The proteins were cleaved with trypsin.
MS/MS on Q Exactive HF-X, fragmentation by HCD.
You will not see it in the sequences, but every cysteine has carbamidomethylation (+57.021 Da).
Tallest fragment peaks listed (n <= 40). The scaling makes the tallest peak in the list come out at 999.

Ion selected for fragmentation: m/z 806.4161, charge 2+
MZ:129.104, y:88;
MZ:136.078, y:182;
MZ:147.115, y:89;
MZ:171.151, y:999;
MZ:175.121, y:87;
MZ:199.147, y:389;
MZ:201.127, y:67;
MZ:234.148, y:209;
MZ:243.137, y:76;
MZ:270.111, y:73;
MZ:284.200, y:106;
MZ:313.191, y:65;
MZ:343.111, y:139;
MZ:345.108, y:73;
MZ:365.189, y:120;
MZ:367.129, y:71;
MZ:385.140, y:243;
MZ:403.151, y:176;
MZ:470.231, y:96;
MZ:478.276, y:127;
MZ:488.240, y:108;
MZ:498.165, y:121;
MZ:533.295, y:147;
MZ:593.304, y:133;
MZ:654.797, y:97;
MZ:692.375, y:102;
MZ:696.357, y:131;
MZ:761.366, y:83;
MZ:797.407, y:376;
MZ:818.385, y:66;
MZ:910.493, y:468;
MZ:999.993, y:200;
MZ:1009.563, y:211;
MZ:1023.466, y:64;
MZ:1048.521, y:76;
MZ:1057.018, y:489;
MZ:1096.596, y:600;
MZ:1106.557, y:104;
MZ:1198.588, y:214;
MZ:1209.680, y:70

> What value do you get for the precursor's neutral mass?
From (m/z − 1.00728) × 2 we get 1610.818 Da.

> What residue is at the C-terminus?
Arginine, symbol R.

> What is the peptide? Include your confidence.
- EGTDISVITYGAMVR (0.99)

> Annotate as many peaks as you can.
Imm-Y (136.078) | y1 (175.121) | b3-H2O (270.111) | b4-H2O (385.140) | b4 (403.151) | y5 (533.295) | y6 (696.357) | y7 (797.407) | y8 (910.493) | y9 (1009.563) | y10 (1096.596) | y11 (1209.680)

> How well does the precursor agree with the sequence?
theoretical_mz=806.4060; error=+12.5 ppm.

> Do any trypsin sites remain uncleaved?
None were missed.